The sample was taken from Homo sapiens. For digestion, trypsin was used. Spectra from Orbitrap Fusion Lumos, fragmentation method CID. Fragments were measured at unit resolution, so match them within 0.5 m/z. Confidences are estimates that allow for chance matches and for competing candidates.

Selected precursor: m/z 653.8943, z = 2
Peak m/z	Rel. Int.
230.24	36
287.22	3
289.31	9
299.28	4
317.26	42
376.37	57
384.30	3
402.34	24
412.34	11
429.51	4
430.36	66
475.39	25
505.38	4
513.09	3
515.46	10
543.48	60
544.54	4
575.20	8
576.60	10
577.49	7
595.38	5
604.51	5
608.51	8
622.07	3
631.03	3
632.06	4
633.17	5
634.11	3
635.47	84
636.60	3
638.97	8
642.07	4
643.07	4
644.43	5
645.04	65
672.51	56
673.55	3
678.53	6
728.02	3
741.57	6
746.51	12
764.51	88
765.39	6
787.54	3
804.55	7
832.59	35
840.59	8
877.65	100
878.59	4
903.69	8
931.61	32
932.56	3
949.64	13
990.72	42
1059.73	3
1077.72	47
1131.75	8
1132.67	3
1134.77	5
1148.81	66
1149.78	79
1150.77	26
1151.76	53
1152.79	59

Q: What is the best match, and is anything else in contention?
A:
1) [TMT6plex]-SIIEC[Carbamidomethyl]VK[TMT6plex] (firm)

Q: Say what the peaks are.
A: 877.65 (y5), 764.51 (y4), 635.47 (y3), 430.36 (b2), 645.04 (precursor-H2O(2+)), 543.48 (b3), 376.37 (y1), 672.51 (b4), 990.72 (y6), 317.26 (b1), 832.59 (b5), 931.61 (b6), 475.39 (y2), 402.34 (a2), 746.51 (y4-H2O), 412.34 (b2-H2O), 515.46 (a3), 289.31 (a1), 903.69 (a6), 804.55 (a5), 765.39 (y4+i), 878.59 (y5+i), 544.54 (b3+i), 673.55 (b4+i), 636.60 (y3+i), 932.56 (b6+i)